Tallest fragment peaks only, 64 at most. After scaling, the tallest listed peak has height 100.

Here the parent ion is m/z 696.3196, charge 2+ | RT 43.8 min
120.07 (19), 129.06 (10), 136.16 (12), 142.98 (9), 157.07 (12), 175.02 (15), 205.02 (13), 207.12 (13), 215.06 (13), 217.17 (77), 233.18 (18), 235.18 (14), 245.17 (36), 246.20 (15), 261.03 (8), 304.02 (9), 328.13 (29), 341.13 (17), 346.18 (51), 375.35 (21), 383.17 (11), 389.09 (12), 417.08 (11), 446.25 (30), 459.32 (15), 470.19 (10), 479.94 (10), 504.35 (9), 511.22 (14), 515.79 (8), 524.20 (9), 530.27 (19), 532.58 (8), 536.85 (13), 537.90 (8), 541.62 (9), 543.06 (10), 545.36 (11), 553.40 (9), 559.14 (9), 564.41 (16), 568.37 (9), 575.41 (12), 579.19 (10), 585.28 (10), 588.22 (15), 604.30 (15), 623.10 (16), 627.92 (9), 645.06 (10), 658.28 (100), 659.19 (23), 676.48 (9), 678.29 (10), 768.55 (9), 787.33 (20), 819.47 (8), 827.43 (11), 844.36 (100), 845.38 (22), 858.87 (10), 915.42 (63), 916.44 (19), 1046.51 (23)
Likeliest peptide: MLTMAGEPDAEAR
ID confidence: 99%
Close rivals: none found
PTMs: none
Chemical formula: C56H94N16O21S2
Monoisotopic mass: 1390.6221 Da
Error: +1.8 ppm
Explained intensity: 57%
Measured neutral mass: 1390.625 Da
What each peak is: {"y1 +R": 175.02, "y2 +A": 246.20, "y3 +E": 375.35, "y4 +A": 446.25, "y6 +PD": 658.28, "y7 +E": 787.33, "y8 +G": 844.36, "y9 +A": 915.42, "y10 +M": 1046.51, "b2 +ML": 245.17, "b3 +T": 346.18, "y1-18": 157.07, "b3-18": 328.13, "b5-18": 530.27, "a2": 217.17, "y6 13C": 659.19, "y8 13C": 845.38, "y9 13C": 916.44}

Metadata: The study's record names Rhizobium sp. Leaf68 and Sphingomonas sp. Leaf257. Digestion protease: trypsin. Spectra were recorded on Orbitrap Fusion using HCD fragmentation. Expect fragment mass errors of up to 0.5 m/z.